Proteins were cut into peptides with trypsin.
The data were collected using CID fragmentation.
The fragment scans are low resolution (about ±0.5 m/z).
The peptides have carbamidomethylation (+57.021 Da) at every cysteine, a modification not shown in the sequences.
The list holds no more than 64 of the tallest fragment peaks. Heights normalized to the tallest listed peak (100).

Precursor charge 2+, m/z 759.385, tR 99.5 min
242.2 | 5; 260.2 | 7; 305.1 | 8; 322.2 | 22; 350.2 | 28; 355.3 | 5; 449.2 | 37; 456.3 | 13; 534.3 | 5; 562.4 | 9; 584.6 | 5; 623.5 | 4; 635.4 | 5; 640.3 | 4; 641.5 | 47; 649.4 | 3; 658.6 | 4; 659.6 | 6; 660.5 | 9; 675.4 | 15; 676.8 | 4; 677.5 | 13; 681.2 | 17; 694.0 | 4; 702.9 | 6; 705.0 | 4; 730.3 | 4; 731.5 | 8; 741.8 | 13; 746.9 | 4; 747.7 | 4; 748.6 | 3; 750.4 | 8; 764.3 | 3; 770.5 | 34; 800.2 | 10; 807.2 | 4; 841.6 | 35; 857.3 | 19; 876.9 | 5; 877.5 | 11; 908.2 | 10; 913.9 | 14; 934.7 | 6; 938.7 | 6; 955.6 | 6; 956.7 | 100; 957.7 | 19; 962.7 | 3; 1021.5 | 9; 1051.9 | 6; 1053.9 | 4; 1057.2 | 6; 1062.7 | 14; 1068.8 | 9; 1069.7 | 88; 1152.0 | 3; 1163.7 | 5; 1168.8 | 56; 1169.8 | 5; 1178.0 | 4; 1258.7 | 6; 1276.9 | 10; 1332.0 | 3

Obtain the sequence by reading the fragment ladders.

Given a precursor m/z of 759.385 and a charge of 2+, the neutral mass equals 1516.755 Da.

Start at 19.018 (water plus a proton) and follow the y series from the C-terminus:
y 242.2: +223.2 = an unresolved gap
y 355.3: +113.1 = L/I
y 456.3: +101.0 = T
y 584.6: +128.3 = K/Q
y 641.5: +56.9 = G
y 770.5: +129.0 = E
y 841.6: +71.1 = A
y 956.7: +115.1 = D
y 1069.7: +113.0 = L/I
y 1168.8: +99.1 = V
y 1332.0: +163.2 = Y
Delta mass, final y ion to intact peptide (MH+): 185.8 = W

The b-ion series, read from the N-terminus, with a start of 1.007 (one proton):
b2 350.2: +349.2 = a mass that would fit W + Y
b3 449.2: +99.0 = V
b4 562.4: +113.2 = L/I
b5 677.5: +115.1 = D
b7 877.5: +200.0 = a mass that would fit A + E, or L/I + S, or T + V
b8 934.7: +57.2 = G
b9 1062.7: +128.0 = K/Q
b10 1163.7: +101.0 = T
b11 1276.9: +113.2 = L/I
Step from the final b ion to the whole peptide (MH+ - H2O): 222.9 = an unresolved gap

What the steps support is WYVLDAEG(K/Q)TL[gap 223.2]; they leave the rest open. Any L could be I.

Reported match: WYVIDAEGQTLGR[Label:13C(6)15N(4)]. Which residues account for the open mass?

223.2: GR[Label:13C(6)15N(4)], 223.131 by calculation
Whole peptide: calculated 1516.755 Da, measured 1516.755.

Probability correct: 99%
Ions assigned: y2 (242.2), a2 (322.2), b2 (350.2), y3 (355.3), b3 (449.2), y4 (456.3), a4 (534.3), b4 (562.4), y5 (584.6), y6-H2O (623.5), y6 (641.5), a5 (649.4), b5 (677.5), precursor-H2O^2+ (750.4), y7 (770.5), y8 (841.6), b7 (877.5), b8 (934.7), y9-H2O (938.7), y9 (956.7), y9 iso1 (957.7), b9 (1062.7), y10 (1069.7), b10 (1163.7), y11 (1168.8), y11 iso1 (1169.8), b11-H2O (1258.7), b11 (1276.9), y12 (1332.0)